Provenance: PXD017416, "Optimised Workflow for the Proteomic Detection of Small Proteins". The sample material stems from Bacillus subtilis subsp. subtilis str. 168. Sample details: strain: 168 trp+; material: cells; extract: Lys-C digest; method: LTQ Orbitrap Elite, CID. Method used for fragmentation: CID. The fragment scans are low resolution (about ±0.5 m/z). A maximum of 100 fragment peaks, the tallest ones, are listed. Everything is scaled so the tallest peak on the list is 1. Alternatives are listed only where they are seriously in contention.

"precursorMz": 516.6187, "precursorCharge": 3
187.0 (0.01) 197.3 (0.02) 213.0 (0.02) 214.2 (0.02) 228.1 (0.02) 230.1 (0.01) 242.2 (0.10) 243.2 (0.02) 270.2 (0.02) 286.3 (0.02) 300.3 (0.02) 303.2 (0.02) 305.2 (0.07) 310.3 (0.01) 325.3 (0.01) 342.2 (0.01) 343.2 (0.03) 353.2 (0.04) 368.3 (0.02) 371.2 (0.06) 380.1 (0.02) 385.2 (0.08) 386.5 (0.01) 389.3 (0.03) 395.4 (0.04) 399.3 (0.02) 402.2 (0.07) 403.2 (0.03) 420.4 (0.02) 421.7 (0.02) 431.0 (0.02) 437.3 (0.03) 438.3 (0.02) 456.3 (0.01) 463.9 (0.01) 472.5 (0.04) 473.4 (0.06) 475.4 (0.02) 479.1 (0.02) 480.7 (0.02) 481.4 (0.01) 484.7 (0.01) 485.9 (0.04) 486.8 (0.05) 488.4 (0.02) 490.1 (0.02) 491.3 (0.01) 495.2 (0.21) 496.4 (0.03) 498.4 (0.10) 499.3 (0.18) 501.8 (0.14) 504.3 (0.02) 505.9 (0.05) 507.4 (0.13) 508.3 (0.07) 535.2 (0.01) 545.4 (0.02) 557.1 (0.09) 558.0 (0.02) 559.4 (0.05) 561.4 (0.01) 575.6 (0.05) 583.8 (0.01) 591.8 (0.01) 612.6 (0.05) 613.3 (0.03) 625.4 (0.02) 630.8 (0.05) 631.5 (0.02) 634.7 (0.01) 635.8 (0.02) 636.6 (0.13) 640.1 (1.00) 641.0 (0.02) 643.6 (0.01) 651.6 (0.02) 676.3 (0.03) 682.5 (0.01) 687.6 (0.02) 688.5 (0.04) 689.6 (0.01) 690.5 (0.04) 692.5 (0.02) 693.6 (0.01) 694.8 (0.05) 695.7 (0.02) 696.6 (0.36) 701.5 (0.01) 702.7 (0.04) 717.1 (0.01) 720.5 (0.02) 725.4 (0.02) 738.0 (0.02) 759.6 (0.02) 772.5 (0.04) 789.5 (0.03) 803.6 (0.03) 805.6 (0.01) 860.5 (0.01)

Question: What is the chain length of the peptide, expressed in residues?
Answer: Number of residues: 13.

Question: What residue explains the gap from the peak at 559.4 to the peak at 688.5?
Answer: Spacing 129.1 -> glutamate (E), residue mass 129.0.

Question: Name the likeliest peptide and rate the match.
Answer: (+57.02)-VIERFSAEGIIEK (prob. 0.85)

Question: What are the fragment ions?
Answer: 242.2 -> a2 | 389.3 -> y3 | 395.4 -> b6²⁺ | 495.2 -> b8²⁺ | 559.4 -> y5 | 575.6 -> y10²⁺ | 636.6 -> b11²⁺ | 640.1 -> y11²⁺ | 688.5 -> y6 | 689.6 -> y6 13C | 696.6 -> y12²⁺ | 789.5 -> b6

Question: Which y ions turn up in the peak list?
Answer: y3, y5, y6, y10, y11 and y12.

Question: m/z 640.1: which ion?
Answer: m/z 640.1 is due to y11²⁺, that is, the last 11 residues (ERFSAEGIIEK), charge 2+.